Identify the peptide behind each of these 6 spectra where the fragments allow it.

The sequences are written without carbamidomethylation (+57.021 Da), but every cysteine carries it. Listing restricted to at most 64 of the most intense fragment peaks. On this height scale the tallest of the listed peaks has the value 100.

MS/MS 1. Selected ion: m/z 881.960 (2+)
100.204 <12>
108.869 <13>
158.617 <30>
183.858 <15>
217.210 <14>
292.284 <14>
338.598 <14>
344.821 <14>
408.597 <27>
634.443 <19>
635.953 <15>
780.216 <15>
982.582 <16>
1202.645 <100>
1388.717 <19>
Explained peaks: 982.582 (y10), 1202.645 (y12), 1388.717 (y13)
Top hit: TATTWGYNGNLLGPAVK
How sure: 60%
Measured neutral mass: 1761.905 Da

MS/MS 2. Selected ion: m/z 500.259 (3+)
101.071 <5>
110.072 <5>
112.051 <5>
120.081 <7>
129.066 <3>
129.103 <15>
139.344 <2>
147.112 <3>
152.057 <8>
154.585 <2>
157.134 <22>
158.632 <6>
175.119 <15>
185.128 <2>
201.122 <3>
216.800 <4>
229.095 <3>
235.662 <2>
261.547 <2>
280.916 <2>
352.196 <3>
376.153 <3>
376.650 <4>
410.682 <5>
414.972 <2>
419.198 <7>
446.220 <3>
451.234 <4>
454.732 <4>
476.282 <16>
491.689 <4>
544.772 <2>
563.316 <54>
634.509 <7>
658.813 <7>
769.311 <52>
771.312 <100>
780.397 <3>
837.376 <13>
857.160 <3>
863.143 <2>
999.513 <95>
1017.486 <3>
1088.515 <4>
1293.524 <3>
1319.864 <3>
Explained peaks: 175.119 (y1), 476.282 (y4), 563.316 (y5), 837.376 (b8), 419.198 (b8++), 410.682 (b8-NH3++), 110.072 (H immonium)
Top hit: SGLHNVDNVSTISR
How sure: 90%
Monoisotopic mass: 1497.7536 Da
Explained intensity: 22%
Measured neutral mass: 1497.755 Da

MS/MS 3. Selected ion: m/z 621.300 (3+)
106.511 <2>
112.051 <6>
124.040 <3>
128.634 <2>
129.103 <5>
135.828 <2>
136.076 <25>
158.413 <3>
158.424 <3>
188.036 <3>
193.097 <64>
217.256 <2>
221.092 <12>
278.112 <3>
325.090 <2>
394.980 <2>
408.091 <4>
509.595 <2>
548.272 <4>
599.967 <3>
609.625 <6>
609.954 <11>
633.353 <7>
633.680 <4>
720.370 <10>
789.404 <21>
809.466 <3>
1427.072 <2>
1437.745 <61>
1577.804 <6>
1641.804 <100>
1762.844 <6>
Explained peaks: 809.466 (y7), 633.353 (y12++), 1437.745 (y14), 1641.804 (y16), 221.092 (b2), 278.112 (b3), 129.103 (y1-H2O), 1577.804 (y16-CH4SO), 193.097 (a2), 599.967 (precursor-CH4SO+++), 136.076 (Y immonium)
Top hit: GYGM[+15.9949]GDAAEGKNIAHQVK
How sure: 90%
Monoisotopic mass: 1860.8788 Da
Explained intensity: 74%
Measured neutral mass: 1860.878 Da

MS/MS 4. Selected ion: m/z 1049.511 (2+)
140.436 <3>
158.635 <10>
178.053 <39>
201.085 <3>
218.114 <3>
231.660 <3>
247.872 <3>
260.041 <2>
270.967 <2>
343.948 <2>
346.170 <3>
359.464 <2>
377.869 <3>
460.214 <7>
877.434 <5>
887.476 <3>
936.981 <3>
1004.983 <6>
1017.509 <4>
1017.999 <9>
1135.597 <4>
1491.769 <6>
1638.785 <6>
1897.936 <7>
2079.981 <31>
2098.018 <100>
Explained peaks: 218.114 (y2), 346.170 (y3), 460.214 (y4), 887.476 (b8), 1135.597 (b10), 1491.769 (b13), 1638.785 (b14), 1004.983 (b17++), 201.085 (y2-NH3), 1017.509 (precursor-CH4SO++), 2098.018 (precursor)
Top hit: AKVTEKETTFNELM[+15.9949]NQQA
How sure: 90%
Monoisotopic mass: 2097.0048 Da
Explained intensity: 54%
Measured neutral mass: 2097.007 Da

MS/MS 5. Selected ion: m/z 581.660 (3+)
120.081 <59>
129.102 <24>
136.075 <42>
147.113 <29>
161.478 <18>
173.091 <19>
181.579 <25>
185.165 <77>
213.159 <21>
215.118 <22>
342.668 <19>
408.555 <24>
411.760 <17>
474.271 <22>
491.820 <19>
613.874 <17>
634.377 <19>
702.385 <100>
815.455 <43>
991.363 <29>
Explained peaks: 474.271 (y4), 702.385 (y6), 815.455 (y7), 213.159 (b2), 185.165 (a2), 173.091 (TA internal)
Top hit: IVTGVTASQALLDEAVR
How sure: 90%
Monoisotopic mass: 1741.9574 Da
Explained intensity: 44%
Measured neutral mass: 1741.958 Da

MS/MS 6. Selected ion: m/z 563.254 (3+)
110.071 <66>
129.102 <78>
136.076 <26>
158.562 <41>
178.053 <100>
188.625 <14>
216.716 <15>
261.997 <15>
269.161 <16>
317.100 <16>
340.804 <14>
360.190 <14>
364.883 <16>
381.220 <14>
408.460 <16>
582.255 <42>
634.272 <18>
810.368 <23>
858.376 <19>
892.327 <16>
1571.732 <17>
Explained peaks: 582.255 (y5), 810.368 (y7), 129.102 (y1-H2O), 136.076 (Y immonium)
Top hit: IQDADYATEVSNM[+15.9949]SK
How sure: 60%
Measured neutral mass: 1686.740 Da

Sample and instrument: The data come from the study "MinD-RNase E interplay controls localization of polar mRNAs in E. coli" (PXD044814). Source organism: Escherichia coli. Minicells purified and lysed; anti-GFP pull-down of MS2-GFP-bound mRNA-protein complexes; on-bead trypsin digestion, C18 stage tips; nano-UPLC (Easy-nLC1000) 240-min gradient on Q Exactive Plus, HCD; MaxQuant/Perseus analysis. Digestion: trypsin. Instrument used: Q Exactive Plus. Where isotope peaks gave a fragment's charge, it was converted to its singly charged m/z.